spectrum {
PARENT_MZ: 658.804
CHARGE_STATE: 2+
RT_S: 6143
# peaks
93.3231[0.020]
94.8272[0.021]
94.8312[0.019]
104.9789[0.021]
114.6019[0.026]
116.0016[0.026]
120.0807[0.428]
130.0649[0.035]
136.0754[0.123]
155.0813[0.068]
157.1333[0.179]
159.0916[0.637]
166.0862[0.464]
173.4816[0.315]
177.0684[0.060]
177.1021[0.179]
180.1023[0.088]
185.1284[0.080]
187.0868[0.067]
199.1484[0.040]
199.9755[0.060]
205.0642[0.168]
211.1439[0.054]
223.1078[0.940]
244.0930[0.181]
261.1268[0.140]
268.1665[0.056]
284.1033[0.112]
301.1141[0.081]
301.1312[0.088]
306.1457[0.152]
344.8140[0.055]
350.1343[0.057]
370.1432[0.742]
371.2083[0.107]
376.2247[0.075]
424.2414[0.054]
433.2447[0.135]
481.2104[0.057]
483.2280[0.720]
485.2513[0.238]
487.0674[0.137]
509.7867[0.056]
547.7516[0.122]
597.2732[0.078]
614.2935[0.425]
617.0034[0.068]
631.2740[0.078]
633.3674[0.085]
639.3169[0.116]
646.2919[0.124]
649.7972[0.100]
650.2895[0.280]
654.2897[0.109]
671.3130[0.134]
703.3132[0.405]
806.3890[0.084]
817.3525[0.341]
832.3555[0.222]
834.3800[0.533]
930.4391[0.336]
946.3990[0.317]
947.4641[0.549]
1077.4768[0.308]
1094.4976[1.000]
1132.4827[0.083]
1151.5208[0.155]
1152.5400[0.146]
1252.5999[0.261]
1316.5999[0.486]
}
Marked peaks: {"y1+": 166.09, "y2+": 223.11, "y3+": 370.14, "y4+": 483.23, "y5+": 646.29, "y6+": 703.31, "y7+": 832.36, "y8+": 946.40, "y9+": 1132.48, "b2+": 185.13, "b3+": 371.21, "b4+": 485.25, "b5+": 614.29, "b6+": 671.31, "b7+": 834.38, "b8+": 947.46, "b9+": 1094.50, "b10+": 1151.52, "y3-CH4SO+": 306.15, "y6-CH4SO+": 639.32, "b5-NH3+": 597.27, "b6-NH3+": 654.29, "b7-NH3+": 817.35, "b8-NH3+": 930.44, "b9-NH3+": 1077.48, "a2+": 157.13, "a7+": 806.39, "p-H2O++": 649.80, "p-NH3++": 650.29, "p+": 1316.60, "internal M[Oxidation]G-CO": 177.07, "internal M[Oxidation]G": 205.06, "internal NE": 244.09, "internal IM[Oxidation]": 261.13, "internal NEG": 301.11, "internal WN": 301.13, "internal EGY": 350.13, "internal GYIM[Oxidation]": 481.21, "immonium F": 120.08, "immonium Y": 136.08, "immonium W": 159.09}
Peptide: ALWNEGYIM[Oxidation]GF
Estimated confidence: 99%
Runners-up: none found
Modifications: oxidation on M9
Elemental formula: C62H85N13O17S
Calculated monoisotopic mass: 1315.5907 Da
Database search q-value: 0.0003
Taxon: Homo sapiens

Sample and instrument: Organism: Homo sapiens. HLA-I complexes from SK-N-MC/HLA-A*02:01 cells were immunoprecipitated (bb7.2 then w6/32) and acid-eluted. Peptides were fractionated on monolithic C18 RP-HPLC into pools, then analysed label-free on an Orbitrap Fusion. Conditions of this sample: run type: fraction series; strain: SK-N-MC expressing HLA-A*02:01; material: cells; health: Ewing sarcoma; treatment: untreated; extract: HLA class I peptides (bb7.2 immunoprecipitation); fraction: 6. The peptides were analyzed without enzymatic digestion. Instrument of acquisition: Orbitrap Fusion.